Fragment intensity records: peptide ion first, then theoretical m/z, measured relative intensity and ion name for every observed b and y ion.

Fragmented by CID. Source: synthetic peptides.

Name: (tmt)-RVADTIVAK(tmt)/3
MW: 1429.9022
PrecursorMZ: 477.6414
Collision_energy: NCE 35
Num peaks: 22
193.639 3 b1²⁺
273.694 2 y3²⁺
278.692 2 b3²⁺
330.236 4 y4²⁺
336.206 100 b4²⁺
376.276 34 y1
380.760 4 y5²⁺
386.271 4 b1
386.729 20 b5²⁺
438.274 2 y6²⁺
443.271 35 b6²⁺
447.313 48 y2
492.806 29 b7²⁺
523.326 1 y8²⁺
528.324 15 b8²⁺
546.381 28 y3
556.377 3 b3
659.465 5 y4
671.404 3 b4
760.513 37 y5
772.451 3 b5
885.536 5 b6

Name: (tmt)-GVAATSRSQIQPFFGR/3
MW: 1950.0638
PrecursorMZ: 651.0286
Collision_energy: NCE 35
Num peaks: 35
232.140 5 y2
287.192 16 b1
312.169 5 y5²⁺
376.198 32 y6²⁺
379.209 8 y3
386.260 16 b2
436.761 29 b7²⁺
457.297 21 b3
480.277 3 b8²⁺
496.769 5 y8²⁺
526.277 5 y4
528.334 37 b4
544.307 42 b9²⁺
600.849 45 b10²⁺
618.336 29 y10²⁺
623.330 92 y5
629.382 87 b5
661.852 5 y11²⁺
664.878 100 b11²⁺
712.376 8 y12²⁺
713.404 16 b12²⁺
716.414 21 b6
747.894 13 y13²⁺
751.389 26 y6
783.413 55 y14²⁺
786.938 74 b13²⁺
832.947 11 y15²⁺
860.473 47 b14²⁺
864.473 24 y7
872.515 5 b7
888.983 42 b15²⁺
992.531 11 y8
1079.563 29 y9
1200.690 3 b10
1328.748 5 b11

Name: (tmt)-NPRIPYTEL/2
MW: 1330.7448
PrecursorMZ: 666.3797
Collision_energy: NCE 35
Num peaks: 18
261.145 5 y2
344.213 46 b1
355.729 3 b4²⁺
362.192 11 y3
404.256 3 b5²⁺
485.787 15 b6²⁺
494.777 7 y8²⁺
536.311 27 b7²⁺
597.367 17 b3
600.832 100 b8²⁺
622.308 26 y5
710.451 15 b4
735.392 7 y6
891.493 2 y7
970.567 11 b6
988.546 64 y8
1071.615 6 b7
1200.657 3 b8

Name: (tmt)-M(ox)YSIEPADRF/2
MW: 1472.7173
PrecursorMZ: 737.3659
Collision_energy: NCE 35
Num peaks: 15
322.187 42 y2
377.206 6 b1
424.219 1 y7²⁺
437.214 1 y3
540.269 4 b2
605.304 100 y5
627.301 5 b3
654.826 20 b9²⁺
740.385 2 b4
847.431 4 y7
869.428 64 b5
934.463 11 y8
1037.517 2 b7
1097.526 16 y9
1152.544 31 b8

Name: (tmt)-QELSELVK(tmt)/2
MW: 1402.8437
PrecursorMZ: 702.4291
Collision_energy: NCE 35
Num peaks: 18
358.229 29 b1
359.239 29 y4²⁺
376.276 100 y1
402.755 2 y5²⁺
459.297 17 y6²⁺
475.344 35 y2
487.271 67 b2
523.818 3 y7²⁺
588.428 41 y3
600.355 37 b3
687.387 50 b4
717.471 17 y4
804.503 60 y5
816.430 56 b5
917.587 59 y6
929.514 44 b6
1028.583 75 b7
1046.630 55 y7

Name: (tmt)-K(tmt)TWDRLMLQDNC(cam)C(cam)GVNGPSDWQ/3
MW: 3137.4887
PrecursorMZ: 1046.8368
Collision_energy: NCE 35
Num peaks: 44
333.156 2 y2
344.742 1 b2²⁺
437.781 1 b3²⁺
448.183 2 y3
495.295 18 b4²⁺
535.215 3 y4
573.345 4 b5²⁺
587.428 9 b1
629.887 5 b6²⁺
632.267 14 y5
688.476 6 b2
689.289 14 y6
695.407 14 b7²⁺
751.950 11 b8²⁺
803.332 13 y7
815.979 32 b9²⁺
873.492 96 b10²⁺
874.555 26 b3
902.400 9 y8
930.514 82 b11²⁺
959.422 10 y9
989.582 32 b4
1010.529 25 b12²⁺
1075.464 4 y18²⁺
1090.544 8 b13²⁺
1119.452 33 y10
1132.978 3 y19²⁺
1145.683 6 b5
1168.589 100 b15²⁺
1225.611 87 b16²⁺
1254.122 45 b17²⁺
1258.767 2 b6
1276.541 2 y21²⁺
1279.483 2 y11
1302.648 4 b18²⁺
1346.164 15 b19²⁺
1389.808 8 b7
1393.526 8 y12
1403.677 43 b20²⁺
1496.717 19 b21²⁺
1502.892 2 b8
1508.553 2 y13
1745.977 3 b10
1749.696 1 y15

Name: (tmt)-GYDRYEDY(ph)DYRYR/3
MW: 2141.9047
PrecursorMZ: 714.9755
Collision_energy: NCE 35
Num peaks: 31
287.192 3 b1
329.177 22 y4²⁺
338.182 7 y2
361.195 10 b4²⁺
386.690 2 y5²⁺
442.727 7 b5²⁺
450.255 2 b2
494.283 2 y3
507.248 23 b6²⁺
508.205 9 y6²⁺
564.762 97 b7²⁺
565.282 100 b3
565.719 15 y7²⁺
630.240 21 y8²⁺
657.347 87 y4
686.276 16 b8²⁺
721.383 2 b4
743.790 91 b9²⁺
772.374 5 y5
789.822 34 y10²⁺
825.322 5 b10²⁺
884.446 3 b5
903.372 6 b11²⁺
984.904 11 b12²⁺
1013.489 1 b6
1015.403 38 y6
1128.516 4 b7
1130.430 4 y7
1259.473 1 y8
1422.536 1 y9
1486.573 4 b9